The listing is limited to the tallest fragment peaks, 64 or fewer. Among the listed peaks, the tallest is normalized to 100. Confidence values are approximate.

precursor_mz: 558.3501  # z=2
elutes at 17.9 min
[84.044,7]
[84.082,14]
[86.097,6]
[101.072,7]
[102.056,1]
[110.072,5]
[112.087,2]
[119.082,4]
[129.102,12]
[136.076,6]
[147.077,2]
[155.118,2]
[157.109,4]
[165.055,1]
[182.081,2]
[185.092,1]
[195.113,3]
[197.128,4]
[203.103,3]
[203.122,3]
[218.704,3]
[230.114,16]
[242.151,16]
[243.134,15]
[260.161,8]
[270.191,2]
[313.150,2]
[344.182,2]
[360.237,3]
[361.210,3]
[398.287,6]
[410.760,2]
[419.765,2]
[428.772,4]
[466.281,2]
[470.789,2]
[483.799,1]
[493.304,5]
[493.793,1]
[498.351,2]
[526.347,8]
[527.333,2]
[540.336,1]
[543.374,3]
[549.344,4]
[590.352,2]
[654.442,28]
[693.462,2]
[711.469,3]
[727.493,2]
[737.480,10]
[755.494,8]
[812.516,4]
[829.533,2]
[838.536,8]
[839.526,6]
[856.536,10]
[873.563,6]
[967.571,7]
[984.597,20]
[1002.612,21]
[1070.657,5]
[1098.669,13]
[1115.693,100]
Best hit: RLKQKTTQL (high)
Modifications: none | Theoretical neutral mass: 1114.6822 Da | Precursor mass error: +3.0 ppm | Matched intensity: 65% | Bond coverage: 7 of 8 | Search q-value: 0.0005 | Protein match: WD repeat-containing protein 44 (WDR44, Q5JSH3) | Position in protein: 420-428 | Taxon: Homo sapiens | Neutral mass: 1114.686 Da | Order taken from the database: R1-L2
Peak annotations: 84.04 immonium Q-NH3 | 84.08 immonium K-NH3 | 86.10 immonium L/I | 101.07 immonium Q | 112.09 immonium R-NH3 | 242.15 y2-H2O | 243.13 y2-NH3 | 260.16 y2 | 270.19 b2 | 344.18 y3-NH3 | 361.21 y3 | 398.29 b3 | 419.77 b7-H2O++ | 428.77 b7++ | 483.80 b8-H2O++ | 498.35 a4 | 526.35 b4 | 549.34 p-H2O++ | 590.35 y5 | 654.44 b5 | 727.49 a6 | 737.48 b6-H2O | 755.49 b6 | 856.54 b7 | 967.57 b8-NH3 | 984.60 b8 | 1115.69 p

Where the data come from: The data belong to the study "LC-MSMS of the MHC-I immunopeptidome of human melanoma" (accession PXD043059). Sample source (organism): Homo sapiens. The sample: extract: MHC class I immunoprecipitated peptides. No digest: the peptides were measured without adding a protease. Acquisition was done on orbitrap.